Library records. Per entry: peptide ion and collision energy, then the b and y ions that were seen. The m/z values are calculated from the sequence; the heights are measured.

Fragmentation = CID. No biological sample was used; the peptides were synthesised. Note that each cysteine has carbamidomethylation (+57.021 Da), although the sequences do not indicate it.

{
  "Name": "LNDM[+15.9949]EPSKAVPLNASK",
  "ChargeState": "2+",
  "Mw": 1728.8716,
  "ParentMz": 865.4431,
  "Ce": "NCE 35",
  "mz": [629.362, 1101.525, 694.366, 1111.647, 751.880, 799.467, 556.327, 728.430, 619.239, 419.225, 803.324, 716.292, 931.419, 1311.661, 1002.456, 1425.704, 1198.577, 808.901, 792.390, 656.334, 532.309, 713.356, 343.161, 1240.690, 490.197, 305.182, 927.562, 466.213, 1583.773, 1496.741, 748.874, 1387.725, 400.237, 464.285, 551.266, 1014.594, 1502.752],
  "i": [1.00, 0.62, 0.38, 0.34, 0.16, 0.15, 0.11, 0.10, 0.09, 0.06, 0.05, 0.05, 0.05, 0.05, 0.05, 0.04, 0.04, 0.04, 0.04, 0.04, 0.03, 0.03, 0.03, 0.02, 0.02, 0.02, 0.02, 0.02, 0.02, 0.02, 0.01, 0.01, 0.01, 0.01, 0.01, 0.01, 0.01],
  "label": ["y6", "b10", "y13(2+)", "y11", "y14(2+)", "y8", "y11(2+)", "y7", "b5", "y4", "b7", "b6", "b8", "b12", "b9", "b13", "b11", "y15(2+)", "b15(2+)", "b12(2+)", "y5", "b13(2+)", "b3", "y12", "b4", "y3", "y9", "b8(2+)", "b15", "b14", "b14(2+)", "y13", "y8(2+)", "y9(2+)", "b10(2+)", "y10", "y14"]
}

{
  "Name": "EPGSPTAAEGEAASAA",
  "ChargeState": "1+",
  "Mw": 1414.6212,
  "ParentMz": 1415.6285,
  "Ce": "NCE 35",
  "mz": [1326.581, 1168.512, 1045.480, 1132.512, 1255.544, 1189.533, 1097.475, 1026.438, 776.342, 840.373, 711.331, 897.395, 847.379, 705.305, 1286.586, 640.294, 576.262, 569.257, 948.427, 519.241, 468.209],
  "i": [1.00, 0.64, 0.49, 0.39, 0.38, 0.32, 0.30, 0.20, 0.16, 0.16, 0.13, 0.11, 0.08, 0.08, 0.07, 0.03, 0.03, 0.02, 0.01, 0.01, 0.01],
  "label": ["b15", "b13", "y12", "y13", "b14", "y14", "b12", "b11", "y9", "b9", "b8", "b10", "y10", "y8", "y15", "b7", "y7", "b6", "y11", "y6", "b5"]
}

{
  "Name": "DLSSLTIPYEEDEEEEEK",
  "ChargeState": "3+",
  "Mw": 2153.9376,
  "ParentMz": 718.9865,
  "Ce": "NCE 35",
  "mz": [907.353, 663.283, 792.326, 1036.395, 1165.438, 534.241, 664.754, 518.701, 516.266, 403.182, 583.223, 276.155, 405.198, 730.398, 617.314, 963.921, 454.180, 713.281, 920.405, 820.346, 990.514, 1119.557, 1328.501, 229.118, 1248.599, 1020.463, 316.150, 1363.626, 396.667, 332.145, 769.823, 1425.554],
  "i": [1.00, 0.84, 0.81, 0.56, 0.47, 0.38, 0.36, 0.24, 0.22, 0.21, 0.20, 0.19, 0.19, 0.18, 0.15, 0.14, 0.12, 0.11, 0.10, 0.10, 0.09, 0.08, 0.07, 0.07, 0.07, 0.06, 0.05, 0.04, 0.03, 0.03, 0.03, 0.02],
  "label": ["y7", "y5", "y6", "y8", "y9", "y4", "y10(2+)", "y8(2+)", "b5", "b4", "y9(2+)", "y2", "y3", "b7", "b6", "y16(2+)", "y7(2+)", "y11(2+)", "y15(2+)", "y13(2+)", "b9", "b10", "y10", "b2", "b11", "y17(2+)", "b3", "b12", "y6(2+)", "y5(2+)", "y12(2+)", "y11"]
}

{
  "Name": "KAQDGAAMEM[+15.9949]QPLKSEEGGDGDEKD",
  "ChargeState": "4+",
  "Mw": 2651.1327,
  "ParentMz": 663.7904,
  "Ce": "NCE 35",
  "mz": [840.372, 866.406, 738.328, 792.301, 639.961, 589.252, 758.368, 620.954, 642.321, 921.343, 563.231, 797.674, 627.267, 930.927, 735.279, 694.321, 694.626, 802.358, 505.915, 506.209, 571.283, 525.223, 525.697, 633.260, 577.940, 773.361, 584.253, 959.438, 396.654, 754.660, 678.258, 461.175, 492.555, 902.404, 262.140, 451.705, 987.948, 875.875, 697.310, 775.655, 737.312, 940.397, 391.182, 339.632, 368.143, 500.246, 842.020, 689.802, 443.225, 1049.439, 716.318, 535.241, 387.184, 1045.462, 328.198, 1005.917, 718.305, 818.341, 1050.386, 422.509, 1177.498, 460.204, 1262.526, 1041.436, 286.145, 1137.418, 569.213, 1073.973, 282.119, 200.139, 1387.634, 1131.486, 1105.465, 1076.954, 1162.978, 222.116],
  "i": [1.00, 0.66, 0.65, 0.51, 0.48, 0.47, 0.43, 0.42, 0.39, 0.34, 0.34, 0.33, 0.32, 0.28, 0.27, 0.26, 0.26, 0.23, 0.23, 0.23, 0.22, 0.21, 0.21, 0.21, 0.21, 0.21, 0.21, 0.20, 0.19, 0.14, 0.13, 0.12, 0.12, 0.12, 0.11, 0.10, 0.10, 0.10, 0.10, 0.10, 0.09, 0.09, 0.09, 0.08, 0.08, 0.08, 0.08, 0.08, 0.07, 0.07, 0.06, 0.06, 0.05, 0.04, 0.04, 0.04, 0.04, 0.04, 0.03, 0.03, 0.03, 0.02, 0.02, 0.02, 0.02, 0.02, 0.02, 0.01, 0.01, 0.01, 0.01, 0.01, 0.01, 0.01, 0.01, 0.01],
  "label": ["b24(3+)", "b16(2+)", "y14(2+)", "y8", "b18(3+)", "b11(2+)", "b14(2+)", "b17(3+)", "b7", "y9", "y5", "b23(3+)", "y17(3+)", "b17(2+)", "y7", "b13(2+)", "y19(3+)", "y15(2+)", "b14(3+)", "y4", "b6", "b10(2+)", "y10(2+)", "y12(2+)", "b16(3+)", "b8", "y16(3+)", "b18(2+)", "y8(2+)", "b22(3+)", "y6", "y9(2+)", "y14(3+)", "b9", "y2", "b9(2+)", "b19(2+)", "y16(2+)", "b20(3+)", "y22(3+)", "y21(3+)", "y17(2+)", "y3", "y6(2+)", "y7(2+)", "b5", "y24(3+)", "y13(2+)", "b4", "b10", "b21(3+)", "y15(3+)", "b8(2+)", "b20(2+)", "b3", "y18(2+)", "y20(3+)", "y23(3+)", "y10", "y12(3+)", "b11", "y13(3+)", "y24(2+)", "y19(2+)", "b6(2+)", "y11", "y11(2+)", "b21(2+)", "y5(2+)", "b2", "b13", "b22(2+)", "y21(2+)", "y20(2+)", "y22(2+)", "b4(2+)"]
}

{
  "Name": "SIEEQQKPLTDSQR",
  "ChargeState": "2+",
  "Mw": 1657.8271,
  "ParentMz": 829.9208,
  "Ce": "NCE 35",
  "mz": [816.421, 944.516, 665.341, 390.210, 1269.632, 729.863, 715.326, 1072.575, 606.284, 587.267, 505.237, 786.405, 1484.723, 1200.633, 1154.605, 1053.557, 719.368, 459.209, 742.865, 472.762, 1329.676, 422.214, 1458.718, 843.421, 303.178, 940.473, 330.166, 408.714, 635.320, 527.282, 470.740, 1356.664],
  "i": [1.00, 0.23, 0.19, 0.17, 0.17, 0.15, 0.14, 0.12, 0.09, 0.06, 0.05, 0.04, 0.04, 0.03, 0.03, 0.03, 0.03, 0.02, 0.02, 0.02, 0.02, 0.02, 0.02, 0.02, 0.01, 0.01, 0.01, 0.01, 0.01, 0.01, 0.01, 0.01],
  "label": ["y7", "y8", "y11(2+)", "y3", "b11", "y12(2+)", "b6", "y9", "y5", "b5", "y4", "y13(2+)", "b13", "y10", "b10", "b9", "y6", "b4", "b13(2+)", "y8(2+)", "y11", "b7(2+)", "y12", "b7", "y2", "b8", "b3", "y7(2+)", "b11(2+)", "b9(2+)", "b8(2+)", "b12"]
}

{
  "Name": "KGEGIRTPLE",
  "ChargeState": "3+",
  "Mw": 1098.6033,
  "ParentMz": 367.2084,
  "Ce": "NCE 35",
  "mz": [476.782, 148.060, 420.240, 358.197, 321.190, 371.714, 372.188, 486.261, 485.272, 459.245, 261.145, 615.346, 243.140, 186.124, 308.177, 315.166, 393.229, 158.087, 839.473, 641.373, 728.430, 742.421, 785.452],
  "i": [1.00, 0.50, 0.24, 0.07, 0.04, 0.03, 0.03, 0.03, 0.03, 0.02, 0.01, 0.01, 0.01, 0.01, 0.01, 0.01, 0.01, 0.01, 0.01, 0.01, 0.01, 0.01, 0.01],
  "label": ["b9(2+)", "y1", "b8(2+)", "y3", "b6(2+)", "b7(2+)", "b4", "y9(2+)", "b5", "y4", "y2", "y5", "b5(2+)", "b2", "y5(2+)", "b3", "y7(2+)", "b3(2+)", "b8", "b6", "y6", "b7", "y7"]
}

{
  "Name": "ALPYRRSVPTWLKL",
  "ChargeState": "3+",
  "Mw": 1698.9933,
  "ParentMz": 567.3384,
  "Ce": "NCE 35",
  "mz": [720.909, 784.957, 664.367, 758.443, 260.197, 628.385, 550.335, 709.917, 757.447, 757.461, 379.227, 379.234, 472.277, 472.284, 571.327, 373.281, 422.743, 520.804, 660.408, 943.547, 943.561, 601.346, 185.128, 856.529, 445.245, 187.144, 301.176, 280.184, 282.181, 844.479, 1327.727, 1141.648],
  "i": [1.00, 0.52, 0.40, 0.07, 0.06, 0.02, 0.02, 0.02, 0.02, 0.02, 0.02, 0.02, 0.01, 0.01, 0.01, 0.01, 0.01, 0.01, 0.01, 0.01, 0.01, 0.01, 0.01, 0.01, 0.01, 0.01, 0.01, 0.01, 0.01, 0.01, 0.01, 0.01],
  "label": ["b12(2+)", "b13(2+)", "b11(2+)", "y12(2+)", "y2", "y10(2+)", "y9(2+)", "y11(2+)", "b6", "y6", "b6(2+)", "y6(2+)", "b8(2+)", "y8(2+)", "b10(2+)", "y3", "b7(2+)", "b9(2+)", "y5", "b8", "y8", "b5", "b2", "y7", "b4", "y3(2+)", "b5(2+)", "y4(2+)", "b3", "b7", "b11", "b10"]
}

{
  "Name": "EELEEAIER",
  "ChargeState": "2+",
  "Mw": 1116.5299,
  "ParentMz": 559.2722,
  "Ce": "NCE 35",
  "mz": [617.325, 304.162, 488.283, 417.246, 746.368, 430.230, 859.452, 372.177, 259.092, 175.119, 501.219, 814.383, 494.751, 701.299, 373.688, 943.425, 630.262, 988.495, 309.166],
  "i": [1.00, 0.97, 0.90, 0.75, 0.50, 0.34, 0.28, 0.19, 0.19, 0.13, 0.09, 0.07, 0.06, 0.05, 0.05, 0.05, 0.05, 0.01, 0.01],
  "label": ["y5", "y2", "y4", "y3", "y6", "y7(2+)", "y7", "b3", "b2", "y1", "b4", "b7", "y8(2+)", "b6", "y6(2+)", "b8", "b5", "y8", "y5(2+)"]
}

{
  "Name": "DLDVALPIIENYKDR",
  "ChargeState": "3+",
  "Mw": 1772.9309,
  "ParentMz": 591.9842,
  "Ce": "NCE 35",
  "mz": [773.417, 666.370, 574.309, 715.904, 630.851, 344.145, 443.214, 229.118, 514.251, 469.241, 525.783, 627.335, 937.474, 829.959, 800.417, 581.304, 412.698, 837.472, 418.241, 348.177, 724.388, 824.390, 695.347, 175.119, 290.146, 291.156, 950.556, 1050.558],
  "i": [1.00, 0.67, 0.43, 0.26, 0.18, 0.16, 0.13, 0.10, 0.08, 0.04, 0.04, 0.04, 0.03, 0.02, 0.02, 0.02, 0.01, 0.01, 0.01, 0.01, 0.01, 0.01, 0.01, 0.01, 0.01, 0.01, 0.01, 0.01],
  "label": ["y13(2+)", "y11(2+)", "y9(2+)", "y12(2+)", "y10(2+)", "b3", "b4", "b2", "b5", "y7(2+)", "y8(2+)", "b6", "y7", "y14(2+)", "b14(2+)", "y4", "y6(2+)", "b8", "y3", "y5(2+)", "b7", "y6", "y5", "y1", "y2", "y4(2+)", "b9", "y8"]
}

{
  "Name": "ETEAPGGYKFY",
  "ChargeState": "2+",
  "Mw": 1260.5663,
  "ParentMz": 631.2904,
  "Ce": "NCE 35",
  "mz": [831.404, 416.205, 329.150, 457.245, 902.441, 540.753, 1080.500, 734.351, 431.177, 933.431, 1031.483, 805.336, 451.724, 677.329, 360.140, 620.308, 182.081, 231.098, 516.245, 585.251, 528.230, 642.273, 467.219, 1132.531],
  "i": [1.00, 0.21, 0.12, 0.10, 0.08, 0.07, 0.06, 0.05, 0.05, 0.05, 0.05, 0.04, 0.04, 0.03, 0.03, 0.03, 0.02, 0.02, 0.01, 0.01, 0.01, 0.01, 0.01, 0.01],
  "label": ["y7", "y7(2+)", "y2", "y3", "y8", "b10(2+)", "b10", "y6", "b4", "b9", "y9", "b8", "y8(2+)", "y5", "b3", "y4", "y1", "b2", "y9(2+)", "b6", "b5", "b7", "b9(2+)", "y10"]
}

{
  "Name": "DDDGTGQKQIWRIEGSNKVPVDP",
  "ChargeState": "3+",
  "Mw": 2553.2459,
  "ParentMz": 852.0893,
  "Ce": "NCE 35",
  "mz": [1064.525, 1014.990, 427.219, 1162.585, 1162.603, 1220.099, 1220.117, 950.943, 821.895, 700.831, 748.896, 1041.521, 1026.055, 689.237, 997.545, 1105.090, 805.438, 933.515, 757.373, 817.332, 1113.051, 869.468, 1058.475, 912.479, 428.232, 655.857, 1154.605, 893.921, 945.391, 526.287, 1244.554, 330.166, 504.157, 768.425, 654.382, 561.179, 1642.782, 403.110, 529.741, 855.457, 473.199, 1400.655, 521.264, 1310.706, 409.170, 346.088],
  "i": [1.00, 0.25, 0.20, 0.17, 0.17, 0.16, 0.16, 0.10, 0.10, 0.06, 0.06, 0.05, 0.04, 0.04, 0.04, 0.04, 0.04, 0.03, 0.03, 0.03, 0.03, 0.03, 0.03, 0.03, 0.03, 0.02, 0.02, 0.02, 0.02, 0.02, 0.02, 0.01, 0.01, 0.01, 0.01, 0.01, 0.01, 0.01, 0.01, 0.01, 0.01, 0.01, 0.01, 0.01, 0.01, 0.01],
  "label": ["b19(2+)", "b18(2+)", "y4", "b21(2+)", "y21(2+)", "b22(2+)", "y22(2+)", "b17(2+)", "b14(2+)", "b12(2+)", "y13(2+)", "y10", "y18(2+)", "b7", "y17(2+)", "y20(2+)", "y14(2+)", "y16(2+)", "b13(2+)", "b8", "b20(2+)", "y15(2+)", "b10", "y9", "y8(2+)", "y12(2+)", "y11", "b16(2+)", "b9", "y5", "b11", "y3", "b5", "y7", "y6", "b6", "b14", "b4", "b10(2+)", "y8", "b9(2+)", "b12", "y10(2+)", "y12", "b8(2+)", "b3"]
}

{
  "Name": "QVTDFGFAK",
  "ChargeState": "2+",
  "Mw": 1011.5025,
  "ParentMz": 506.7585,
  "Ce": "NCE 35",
  "mz": [422.240, 393.195, 569.308, 785.383, 684.335, 218.150, 365.218, 228.134, 866.404, 147.113, 444.209, 884.451, 329.182, 285.158, 591.277, 795.367, 342.671, 648.299],
  "i": [1.00, 0.70, 0.54, 0.52, 0.34, 0.16, 0.12, 0.11, 0.08, 0.04, 0.04, 0.03, 0.02, 0.02, 0.01, 0.01, 0.01, 0.01],
  "label": ["y4", "y7(2+)", "y5", "y7", "y6", "y2", "y3", "b2", "b8", "y1", "b4", "y8", "b3", "y5(2+)", "b5", "b7", "y6(2+)", "b6"]
}